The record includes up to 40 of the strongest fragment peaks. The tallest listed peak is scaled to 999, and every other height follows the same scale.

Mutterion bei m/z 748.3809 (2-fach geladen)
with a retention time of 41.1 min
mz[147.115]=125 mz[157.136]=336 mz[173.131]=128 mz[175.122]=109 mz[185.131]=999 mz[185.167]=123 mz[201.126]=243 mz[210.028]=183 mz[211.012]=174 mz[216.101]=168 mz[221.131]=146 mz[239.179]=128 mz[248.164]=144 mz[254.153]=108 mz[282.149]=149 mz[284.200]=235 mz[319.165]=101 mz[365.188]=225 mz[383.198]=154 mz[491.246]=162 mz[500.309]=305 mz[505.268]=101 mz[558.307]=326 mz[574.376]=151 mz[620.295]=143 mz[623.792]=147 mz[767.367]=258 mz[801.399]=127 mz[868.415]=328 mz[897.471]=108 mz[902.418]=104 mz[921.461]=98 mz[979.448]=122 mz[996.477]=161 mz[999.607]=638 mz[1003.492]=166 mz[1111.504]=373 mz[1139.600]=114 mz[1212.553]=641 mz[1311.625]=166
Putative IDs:
  LAVTDQTFENETK, probability 0.99
Molecular formula: C64H102N16O25; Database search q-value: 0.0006; Taxon: Carnobacterium divergens
Peaks accounted for:
mz[147.115]=125(y1) mz[157.136]=336(a2) mz[173.131]=128(internal VT-CO) mz[175.122]=109(?) mz[185.131]=999(b2) mz[185.167]=123(?) mz[201.126]=243(internal VT) mz[210.028]=183(?) mz[211.012]=174(?) mz[216.101]=168(?) mz[221.131]=146(?) mz[239.179]=128(?) mz[248.164]=144(y2) mz[254.153]=108(?) mz[282.149]=149(?) mz[284.200]=235(b3) mz[319.165]=101(?) mz[365.188]=225(?) mz[383.198]=154(?) mz[491.246]=162(?) mz[500.309]=305(?) mz[505.268]=101(?) mz[558.307]=326(?) mz[574.376]=151(?) mz[620.295]=143(y5) mz[623.792]=147(?) mz[767.367]=258(y6) mz[801.399]=127(?) mz[868.415]=328(y7) mz[897.471]=108(?) mz[902.418]=104(?) mz[921.461]=98(?) mz[979.448]=122(y8-NH3) mz[996.477]=161(y8) mz[999.607]=638(?) mz[1003.492]=166(?) mz[1111.504]=373(y9) mz[1139.600]=114(?) mz[1212.553]=641(y10) mz[1311.625]=166(y11)

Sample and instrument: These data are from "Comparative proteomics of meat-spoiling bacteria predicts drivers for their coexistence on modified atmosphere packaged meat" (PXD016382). Recorded for this sample: material: bacterial cells; medium: meat simulation medium; time: exponential growth phase. Protease for the digest: trypsin. Spectra were recorded on Q Exactive HF-X using HCD fragmentation.